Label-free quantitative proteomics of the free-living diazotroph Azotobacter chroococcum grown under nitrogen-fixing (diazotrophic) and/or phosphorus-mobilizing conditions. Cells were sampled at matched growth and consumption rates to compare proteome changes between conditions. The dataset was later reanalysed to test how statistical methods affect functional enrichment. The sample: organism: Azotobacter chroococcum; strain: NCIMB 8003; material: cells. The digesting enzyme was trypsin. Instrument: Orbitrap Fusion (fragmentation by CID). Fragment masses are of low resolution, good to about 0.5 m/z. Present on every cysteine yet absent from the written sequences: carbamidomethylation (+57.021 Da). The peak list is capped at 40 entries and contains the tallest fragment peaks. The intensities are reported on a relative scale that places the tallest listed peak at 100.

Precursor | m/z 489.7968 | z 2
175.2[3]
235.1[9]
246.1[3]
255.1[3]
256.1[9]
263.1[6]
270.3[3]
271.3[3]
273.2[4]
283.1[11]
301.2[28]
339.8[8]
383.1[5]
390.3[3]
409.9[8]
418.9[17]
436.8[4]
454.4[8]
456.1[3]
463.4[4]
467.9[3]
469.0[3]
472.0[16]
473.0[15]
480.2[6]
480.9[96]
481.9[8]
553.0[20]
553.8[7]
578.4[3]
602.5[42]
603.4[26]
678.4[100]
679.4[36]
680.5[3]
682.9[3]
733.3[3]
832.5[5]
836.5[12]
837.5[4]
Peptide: AAGTPVVHVK - 99%
Mods: none; Chemical formula: C44H75N13O12; Calculated mass: 977.5658 Da; Precursor mass error: +13.5 ppm; Cleavages seen: 7 of 9
Peaks accounted for:
175.2[3] = ?
235.1[9] = ?
246.1[3] = y(2)
255.1[3] = ?
256.1[9] = ?
263.1[6] = ?
270.3[3] = ?
271.3[3] = ?
273.2[4] = a(4)
283.1[11] = b(4)-H2O
301.2[28] = b(4)
339.8[8] = y(6)++
383.1[5] = y(3)
390.3[3] = y(7)++
409.9[8] = y(8)-H2O++
418.9[17] = y(8)++
436.8[4] = ?
454.4[8] = y(9)++
456.1[3] = ?
463.4[4] = ?
467.9[3] = ?
469.0[3] = ?
472.0[16] = ?
473.0[15] = ?
480.2[6] = ?
480.9[96] = p-H2O++
481.9[8] = ?
553.0[20] = ?
553.8[7] = ?
578.4[3] = b(7)-H2O
602.5[42] = ?
603.4[26] = ?
678.4[100] = y(6)
679.4[36] = y(6) iso1
680.5[3] = ?
682.9[3] = ?
733.3[3] = b(8)
832.5[5] = b(9)
836.5[12] = y(8)
837.5[4] = y(8) iso1